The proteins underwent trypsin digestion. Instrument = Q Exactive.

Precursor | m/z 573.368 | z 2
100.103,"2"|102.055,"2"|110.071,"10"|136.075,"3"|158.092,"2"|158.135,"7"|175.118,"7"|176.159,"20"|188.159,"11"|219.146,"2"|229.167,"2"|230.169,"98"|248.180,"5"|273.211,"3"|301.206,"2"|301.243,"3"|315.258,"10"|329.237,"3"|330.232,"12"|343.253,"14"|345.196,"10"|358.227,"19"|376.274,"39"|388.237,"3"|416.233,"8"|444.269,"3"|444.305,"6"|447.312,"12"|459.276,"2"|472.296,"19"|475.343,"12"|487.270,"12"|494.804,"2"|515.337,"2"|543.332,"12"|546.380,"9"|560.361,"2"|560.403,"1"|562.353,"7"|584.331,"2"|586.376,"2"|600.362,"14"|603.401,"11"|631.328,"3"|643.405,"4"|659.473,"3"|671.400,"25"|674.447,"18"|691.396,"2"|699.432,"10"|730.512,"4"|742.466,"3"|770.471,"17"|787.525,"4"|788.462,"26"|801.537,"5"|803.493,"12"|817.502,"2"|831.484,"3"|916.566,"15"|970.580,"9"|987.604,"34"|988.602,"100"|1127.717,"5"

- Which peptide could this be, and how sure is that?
  (tmt)-DAAIVAK(tmt)
ID confidence: secure, 98%
Runners-up: none in contention

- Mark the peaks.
  230.169 (tag ion) | 376.274 (y1) | 487.270 (b3) | 330.232 (y4++) | 447.312 (y2) | 345.196 (b1) | 546.380 (y3) | 416.233 (b2) | 801.537 (y6) | 388.237 (a2) | 459.276 (a3)

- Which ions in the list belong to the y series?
  y1, y2, y3, y4 and y6.

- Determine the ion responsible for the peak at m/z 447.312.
  m/z 447.312 = y2; the last 2 residues (AK), charge 1+.

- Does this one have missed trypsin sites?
  None were missed.